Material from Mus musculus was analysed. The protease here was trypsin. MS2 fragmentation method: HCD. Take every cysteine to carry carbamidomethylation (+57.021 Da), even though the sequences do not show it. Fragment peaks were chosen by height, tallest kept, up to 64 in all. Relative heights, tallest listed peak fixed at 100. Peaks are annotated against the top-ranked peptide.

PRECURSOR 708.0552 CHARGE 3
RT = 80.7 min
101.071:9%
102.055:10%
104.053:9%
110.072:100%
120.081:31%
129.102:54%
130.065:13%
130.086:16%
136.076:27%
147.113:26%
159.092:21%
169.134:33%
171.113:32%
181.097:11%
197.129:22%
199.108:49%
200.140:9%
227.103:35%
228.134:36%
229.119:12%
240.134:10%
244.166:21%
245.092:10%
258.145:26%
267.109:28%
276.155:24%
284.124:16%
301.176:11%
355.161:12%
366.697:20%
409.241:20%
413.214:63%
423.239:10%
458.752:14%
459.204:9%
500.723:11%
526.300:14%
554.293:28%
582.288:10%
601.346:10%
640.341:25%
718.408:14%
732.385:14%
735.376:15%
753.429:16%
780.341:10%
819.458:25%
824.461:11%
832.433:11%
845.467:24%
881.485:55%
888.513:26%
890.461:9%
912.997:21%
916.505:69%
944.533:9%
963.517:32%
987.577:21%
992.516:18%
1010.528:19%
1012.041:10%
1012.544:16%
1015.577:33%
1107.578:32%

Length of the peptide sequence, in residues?
A total of 19 residues.

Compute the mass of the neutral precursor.
In daltons, 2121.144, from (m/z − 1.00728) × 3.

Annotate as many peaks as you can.
147.113 -> y1 +K | 276.155 -> y2 +E | 413.214 -> y3 +H | 526.300 -> y4 +I | 640.341 -> y5 +N | 753.429 -> y6 +L | 824.461 -> y7 +A | 881.485 -> y8 +G | 1010.528 -> y9 +E | 1107.578 -> y10 +P | 554.293 -> y10++ | 912.997 -> y16++ | 963.517 -> y17++ +T | 1012.041 -> y18++ +P | 197.129 -> b2 +VP | 944.533 -> b8 | 1015.577 -> b9 +A | 129.102 -> y1-H2O | 130.086 -> y1-NH3 | 258.145 -> y2-H2O | 992.516 -> y9-H2O | 169.134 -> a2 | 987.577 -> a9 | 171.113 -> internal-PT-CO | 181.097 -> internal-PT-H2O | 199.108 -> internal-PT | 200.140 -> internal-LN-CO | 227.103 -> internal-PE | 228.134 -> internal-LN | 267.109 -> internal-HE | 284.124 -> internal-PEG | 355.161 -> internal-APEG | 582.288 -> internal-PEGALN | 601.346 -> internal-PTFVR | 732.385 -> internal-PTFVRM | 102.055 -> imm. E | 104.053 -> imm. M | 110.072 -> imm. H | 120.081 -> imm. F | 1012.544 -> y18++ isotope

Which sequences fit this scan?
VPTFVRMLAPEGALNIHEK
Certainty: 99%

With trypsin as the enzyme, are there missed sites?
1, C-terminal to R6.